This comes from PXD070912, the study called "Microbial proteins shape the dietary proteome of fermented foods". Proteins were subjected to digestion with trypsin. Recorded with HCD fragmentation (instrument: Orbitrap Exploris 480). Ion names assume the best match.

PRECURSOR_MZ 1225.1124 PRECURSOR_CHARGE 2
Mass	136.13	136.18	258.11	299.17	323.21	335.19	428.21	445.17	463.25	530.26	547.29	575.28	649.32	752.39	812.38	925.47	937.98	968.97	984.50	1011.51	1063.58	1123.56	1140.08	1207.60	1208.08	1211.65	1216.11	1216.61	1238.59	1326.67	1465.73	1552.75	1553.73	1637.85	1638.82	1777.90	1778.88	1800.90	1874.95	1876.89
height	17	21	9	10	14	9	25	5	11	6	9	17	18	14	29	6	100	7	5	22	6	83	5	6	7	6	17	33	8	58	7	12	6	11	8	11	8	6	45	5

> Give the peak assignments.
258.11 (QE internal); 299.17 (b3); 323.21 (PPK internal); 335.19 (y3); 428.21 (b4); 463.25 (y4); 547.29 (a5); 575.28 (b5); 649.32 (y6); 812.38 (y7); 925.47 (y8); 937.98 (y17^2+); 984.50 (b9); 1011.51 (y18^2+); 1123.56 (y10); 1140.08 (y20^2+); 1211.65 (b11); 1216.11 (precursor-H2O^2+); 1216.61 (precursor-NH3^2+); 1238.59 (y11); 1326.67 (b12); 1465.73 (y13); 1552.75 (y14); 1637.85 (b15); 1777.90 (y16); 1800.90 (b16); 1874.95 (y17)

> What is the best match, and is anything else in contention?
GLQEFPPKSNLDPTIYGEQTSK
Probability correct: 0.99

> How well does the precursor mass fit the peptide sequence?
Error in ppm: -2.9 (calculated m/z 1225.1159).